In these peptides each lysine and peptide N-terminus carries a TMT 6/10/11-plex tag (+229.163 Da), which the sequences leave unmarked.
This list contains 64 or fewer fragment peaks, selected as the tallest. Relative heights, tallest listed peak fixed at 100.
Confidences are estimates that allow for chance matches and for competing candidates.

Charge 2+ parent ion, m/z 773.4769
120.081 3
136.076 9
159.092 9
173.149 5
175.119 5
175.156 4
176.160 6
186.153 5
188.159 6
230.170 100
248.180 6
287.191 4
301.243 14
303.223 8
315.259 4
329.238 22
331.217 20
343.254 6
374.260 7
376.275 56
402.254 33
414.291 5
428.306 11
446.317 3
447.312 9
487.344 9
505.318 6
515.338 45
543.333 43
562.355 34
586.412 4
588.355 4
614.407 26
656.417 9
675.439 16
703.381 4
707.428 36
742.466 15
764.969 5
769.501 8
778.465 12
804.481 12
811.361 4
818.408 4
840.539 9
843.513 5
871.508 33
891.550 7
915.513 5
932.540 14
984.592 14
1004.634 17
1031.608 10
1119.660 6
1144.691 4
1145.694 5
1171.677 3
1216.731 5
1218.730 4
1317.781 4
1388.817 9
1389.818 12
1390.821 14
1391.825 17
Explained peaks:
m/z 376.275: y(1)+
m/z 562.355: y(2)+
m/z 675.439: y(3)+
m/z 804.481: y(4)+
m/z 932.540: y(5)+
m/z 1031.608: y(6)+
m/z 1144.691: y(7)+
m/z 331.217: b(1)+
m/z 402.254: b(2)+
m/z 515.338: b(3)+
m/z 614.407: b(4)+
m/z 742.466: b(5)+
m/z 871.508: b(6)+
m/z 984.592: b(7)+
m/z 915.513: y(5)-NH3+
m/z 303.223: a(1)+
m/z 374.260: a(2)+
m/z 487.344: a(3)+
m/z 586.412: a(4)+
m/z 843.513: a(6)+
m/z 159.092: W immonium
m/z 230.170: tag ion
m/z 1145.694: y(7)+ 13C
Peptide call: TALVQEIWK
Probability: 99%
Alternative assignments: none found
PTMs: only the fixed ones; Mass error: +3.9 ppm; Bond coverage: 8 of 8; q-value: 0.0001; From protein: Leucine-rich PPR motif-containing protein, mitochondrial (bsf, Q9VJ86); Location: 121-129; Organism: Drosophila melanogaster; Neutral mass: 1544.939 Da; Order taken from the database: none
Apparently also in the isolation window: VVDLLAPYAK, charge 2, m/z 773.98; its peaks: b(2)+ 428.306, y(2)+ 447.312, b(3)+ 543.333, b(4)+ 656.417, y(4)+ 707.428, b(5)+ 769.501, y(5)+ 778.465, b(6)+ 840.539, y(6)+ 891.550, y(7)+ 1004.634, y(8)+ 1119.660, y(9)+ 1218.730

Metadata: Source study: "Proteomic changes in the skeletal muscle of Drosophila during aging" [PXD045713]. Source species: Drosophila melanogaster. Experimental condition: run type: fraction series; strain: w1118; material: thorax (skeletal muscle), male; mixed conditions: age 1 week and 8 weeks; fraction: 6. The proteins had been digested by trypsin. The peptide ions were fragmented by HCD; the mass spectrometer was Orbitrap Fusion.